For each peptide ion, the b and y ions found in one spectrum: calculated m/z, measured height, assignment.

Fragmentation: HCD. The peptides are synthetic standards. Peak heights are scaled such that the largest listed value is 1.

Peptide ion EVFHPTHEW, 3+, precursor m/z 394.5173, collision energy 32
- 205.097(0.25) y1
- 229.118(0.59) b2
- 335.153(0.05) y5^2
- 403.683(0.30) y6^2
- 471.199(0.46) y3
- 477.217(0.08) y7^2
- 572.246(0.15) y4
- 669.299(1.00) y5

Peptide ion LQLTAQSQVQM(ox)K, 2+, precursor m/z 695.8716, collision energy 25
- 147.113(0.05) y1
- 242.150(1.00) b2
- 294.148(0.12) y2
- 355.234(0.27) b3
- 422.207(0.16) y3
- 432.716(0.01) y7^2
- 456.282(0.10) b4
- 468.234(0.02) y8^2
- 518.758(0.02) y9^2
- 521.275(0.12) y4
- 527.319(0.08) b5
- 575.300(0.18) y10^2
- 639.330(0.08) y11^2
- 649.334(0.07) y5
- 655.377(0.08) b6
- 736.366(0.31) y6
- 742.409(0.02) b7
- 864.424(0.26) y7
- 870.468(0.03) b8
- 935.461(0.33) y8
- 969.536(0.06) b9
- 1036.509(0.51) y9
- 1097.595(0.02) b10
- 1149.593(0.63) y10
- 1244.630(0.02) b11
- 1277.652(0.01) y11

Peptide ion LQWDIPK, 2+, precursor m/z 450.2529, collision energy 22
- 147.113(0.02) y1
- 242.150(0.55) b2
- 244.166(0.29) y2
- 329.682(0.01) y5^2
- 357.250(0.07) y3
- 393.711(0.10) y6^2
- 428.229(0.02) b3
- 472.277(0.06) y4
- 543.256(0.05) b4
- 656.340(0.03) b5
- 658.356(1.00) y5
- 753.393(0.01) b6
- 786.414(0.14) y6

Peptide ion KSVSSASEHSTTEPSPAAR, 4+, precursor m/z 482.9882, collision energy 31
- 175.119(0.06) y1
- 207.627(0.36) y4^2
- 216.134(0.02) b2
- 246.156(0.04) y2
- 299.669(0.13) y6^2
- 315.203(0.02) b3
- 317.193(0.15) y3
- 414.246(1.00) y4
- 457.216(0.06) y13^3
- 457.222(0.06) b9^2
- 489.267(0.02) b5
- 500.738(0.06) b10^2
- 501.278(0.13) y5
- 551.262(0.07) b11^2
- 577.283(0.01) y11^2
- 598.331(0.20) y6
- 601.786(0.12) b12^2
- 666.307(0.48) b13^2
- 714.834(0.01) b14^2
- 758.350(0.03) b15^2
- 776.378(0.03) b8
- 913.437(0.02) b9

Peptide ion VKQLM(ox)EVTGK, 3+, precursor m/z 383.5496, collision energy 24
- 147.113(0.09) y1
- 204.134(0.15) y2
- 228.171(0.05) b2
- 305.182(0.37) y3
- 308.678(0.10) b5^2
- 340.668(0.08) y6^2
- 373.199(0.04) b6^2
- 397.210(0.01) y7^2
- 404.250(0.15) y4
- 461.239(0.02) y8^2
- 469.313(0.04) b4
- 525.287(1.00) y9^2
- 533.293(0.27) y5
- 616.349(0.04) b5
- 680.328(0.04) y6
- 745.391(0.12) b6
- 793.412(0.06) y7
- 921.471(0.05) y8

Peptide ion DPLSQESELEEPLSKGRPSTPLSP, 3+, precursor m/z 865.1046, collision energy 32
- 116.071(0.91) y1
- 203.103(0.80) y2
- 213.087(1.00) b2
- 316.187(0.01) y3
- 326.171(0.72) b3
- 413.203(0.34) b4
- 514.287(0.01) y5
- 541.262(0.11) b5
- 563.814(0.02) y11^2
- 620.356(0.01) y12^2
- 668.883(0.16) y13^2
- 670.304(0.16) b6
- 698.372(0.03) y7
- 733.404(0.05) y14^2
- 757.336(0.05) b7
- 797.925(0.04) y15^2
- 854.467(0.11) y16^2
- 854.473(0.11) y8
- 886.379(0.08) b8
- 911.495(0.25) y9
- 918.989(0.04) y17^2
- 962.505(0.14) y18^2
- 999.463(0.05) b9
- 1027.026(0.15) y19^2
- 1039.589(0.09) y10
- 1091.037(0.10) b20^2
- 1091.055(0.10) y20^2
- 1126.621(0.17) y11
- 1128.505(0.04) b10
- 1134.571(0.33) y21^2
- 1139.563(0.01) b21^2
- 1191.113(0.06) y22^2
- 1196.106(0.02) b22^2
- 1239.706(0.05) y12
- 1257.548(0.03) b11
- 1336.758(0.21) y13

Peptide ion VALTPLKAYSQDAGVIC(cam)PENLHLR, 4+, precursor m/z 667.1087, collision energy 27
- 171.113(0.52) b2
- 175.119(0.09) y1
- 284.197(0.31) b3
- 288.203(0.06) y2
- 385.245(0.35) b4
- 425.262(0.09) y3
- 439.746(0.38) y7^2
- 519.761(0.49) y8^2
- 538.346(0.06) y4
- 570.286(0.03) y15^3
- 576.303(0.37) y9^2
- 625.837(0.07) y10^2
- 644.351(0.08) b12^2
- 648.320(0.04) y17^3
- 652.389(0.04) y5
- 654.348(0.37) y11^2
- 689.867(0.22) y12^2
- 691.018(0.05) y18^3
- 728.713(0.04) y19^3
- 747.380(0.25) y13^2
- 761.063(0.63) y20^3
- 781.432(0.06) y6
- 794.746(0.24) y21^3
- 832.441(0.11) y22^3
- 854.925(0.06) y15^2
- 856.120(0.08) y23^3
- 878.484(1.00) y7
- 971.976(0.06) y17^2
- 1036.023(0.07) y18^2
- 1038.515(0.51) y8
- 1044.609(0.05) b10
- 1151.599(0.26) y9
- 1307.689(0.05) y11

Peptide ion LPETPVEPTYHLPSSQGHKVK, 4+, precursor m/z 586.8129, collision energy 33
- 147.113(0.15) y1
- 211.144(0.26) b2
- 246.181(0.10) y2
- 256.171(0.04) y4^2
- 284.682(0.04) y5^2
- 323.182(0.04) y9^3
- 340.187(0.12) b3
- 374.276(0.11) y3
- 392.227(0.02) y7^2
- 406.563(0.09) y11^3
- 435.743(0.02) y8^2
- 441.234(0.22) b4
- 460.918(0.03) y12^3
- 484.270(0.59) y9^2
- 494.600(0.01) y13^3
- 511.335(0.08) y4
- 526.951(0.28) y14^3
- 538.287(0.08) b5
- 540.812(0.19) y10^2
- 568.357(0.21) y5
- 609.341(0.22) y11^2
- 632.814(0.11) b11^2
- 635.339(0.40) y17^3
- 637.356(0.16) b6
- 669.022(0.15) y18^3
- 689.356(0.03) b12^2
- 690.873(0.11) y12^2
- 696.415(0.05) y6
- 700.357(0.05) b19^3
- 733.380(0.02) b20^3
- 741.397(0.09) y13^2
- 766.398(0.11) b7
- 781.398(0.17) b14^2
- 783.447(0.07) y7
- 789.923(0.71) y14^2
- 854.444(0.20) y15^2
- 870.479(0.11) y8
- 903.979(0.13) y16^2
- 952.505(0.25) y17^2
- 964.499(0.02) b9
- 967.532(1.00) y9
- 1003.029(0.02) y18^2
- 1080.616(0.11) y10
- 1127.562(0.03) b10
- 1217.675(0.05) y11
- 1578.839(0.02) y14

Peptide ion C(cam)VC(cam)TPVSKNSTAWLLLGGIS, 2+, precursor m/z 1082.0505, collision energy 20
- 260.106(0.06) b2
- 333.177(0.07) y4
- 420.137(0.11) b3
- 446.261(0.33) y5
- 521.185(0.23) b4
- 559.345(0.30) y6
- 653.300(0.04) b12^2
- 672.429(0.18) y7
- 717.306(0.14) b6
- 746.340(0.29) b13^2
- 802.882(0.56) b14^2
- 858.508(0.12) y8
- 859.424(0.94) b15^2
- 915.966(0.66) b16^2
- 944.476(0.37) b17^2
- 972.987(1.00) b18^2
- 1029.529(0.60) b19^2
- 1046.476(0.10) b9
- 1234.555(0.06) b11
- 1305.593(0.19) b12
- 1446.795(0.05) y14
- 1491.672(0.15) b13
- 1604.756(0.18) b14
- 1642.916(0.04) y16
- 1717.840(0.19) b15
- 1830.924(0.05) b16

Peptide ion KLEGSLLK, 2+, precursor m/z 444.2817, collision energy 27
- 147.113(0.53) y1
- 242.186(0.14) b2
- 258.145(0.02) b5^2
- 260.197(0.18) y2
- 371.229(0.08) b3
- 373.281(0.03) y3
- 515.282(0.06) b5
- 517.334(0.19) y5
- 628.366(0.39) b6
- 646.377(0.91) y6
- 741.451(0.30) b7
- 759.461(1.00) y7

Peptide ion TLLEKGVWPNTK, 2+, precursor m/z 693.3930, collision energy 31
- 147.113(0.46) y1
- 215.139(0.84) b2
- 248.160(0.24) y2
- 328.223(0.19) b3
- 362.203(0.09) y3
- 371.229(0.05) b7^2
- 457.266(0.13) b4
- 459.256(1.00) y4
- 465.264(0.13) y8^2
- 529.785(0.11) y9^2
- 585.361(0.06) b5
- 586.327(0.28) y10^2
- 642.382(0.06) b6
- 642.869(0.10) y11^2
- 645.336(0.30) y5
- 741.451(0.12) b7
- 744.404(0.06) y6
- 801.425(0.59) y7
- 927.530(0.20) b8
- 929.520(0.29) y8
- 1058.563(0.23) y9
- 1171.647(0.22) y10